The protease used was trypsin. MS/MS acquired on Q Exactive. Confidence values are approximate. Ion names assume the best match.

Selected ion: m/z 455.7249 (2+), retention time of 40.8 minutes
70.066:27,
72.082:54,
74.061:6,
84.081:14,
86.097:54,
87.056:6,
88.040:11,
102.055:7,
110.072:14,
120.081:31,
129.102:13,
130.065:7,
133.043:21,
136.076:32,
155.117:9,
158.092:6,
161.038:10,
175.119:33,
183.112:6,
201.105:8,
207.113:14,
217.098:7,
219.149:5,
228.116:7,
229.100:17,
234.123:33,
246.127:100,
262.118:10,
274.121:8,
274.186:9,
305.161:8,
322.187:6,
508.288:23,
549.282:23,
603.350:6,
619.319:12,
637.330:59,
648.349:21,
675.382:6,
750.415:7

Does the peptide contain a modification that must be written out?
Yes. Present: carbamidomethylation on C1.

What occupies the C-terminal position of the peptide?
Arginine (R).

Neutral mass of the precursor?
909.435 Da, calculated as (m/z − 1.00728) × 2.

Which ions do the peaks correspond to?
[(72.082, "imm(V)"), (86.097, "imm(L/I)"), (102.055, "imm(E)"), (120.081, "imm(F)"), (133.043, "a1"), (158.092, "y1-NH3"), (175.119, "y1"), (246.127, "a2"), (274.121, "b2"), (305.161, "y2-NH3"), (322.187, "y2"), (508.288, "y4"), (619.319, "y5-H2O"), (637.330, "y5"), (750.415, "y6")]

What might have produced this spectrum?
  C[Carbamidomethyl]IESVFR, 0.99

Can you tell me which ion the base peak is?
The peak at m/z 246.127 comes from a2, that is, the first 2 residues (CI), charge 1+, minus CO.

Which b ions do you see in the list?
b2.

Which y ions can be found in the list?
y1, y2, y4, y5 and y6.